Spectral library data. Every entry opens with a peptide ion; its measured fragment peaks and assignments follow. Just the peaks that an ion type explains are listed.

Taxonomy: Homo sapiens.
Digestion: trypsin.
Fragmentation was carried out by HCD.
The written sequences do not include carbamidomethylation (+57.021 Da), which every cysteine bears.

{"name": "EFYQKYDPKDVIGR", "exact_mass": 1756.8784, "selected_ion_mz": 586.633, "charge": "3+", "moz": [101.072, 102.056, 120.081, 136.076, 175.120, 226.155, 232.141, 249.123, 270.182, 277.118, 292.128, 344.211, 345.225, 392.737, 407.194, 444.293, 535.254, 559.322, 580.633, 595.831, 650.856, 659.861, 687.416, 741.396, 784.473, 956.413, 974.425], "ab": [52, 40, 100, 213, 69, 110, 34, 103, 36, 55, 105, 94, 51, 999, 52, 66, 39, 378, 91, 72, 57, 35, 104, 98, 76, 141, 211], "ion": ["Imm-Q", "a1", "Imm-F", "Imm-Y", "y1", "internal PK", "y2", "a2", "internal VIG", "b2", "internal YQ", "y6²⁺", "y3", "y7²⁺", "internal KYD", "y4", "internal QKYD", "y5", "parent-H2O³⁺", "y10²⁺", "y11-H2O²⁺", "y11²⁺", "y6", "y12²⁺", "y7", "b7-H2O", "b7"]}
Conf.: very high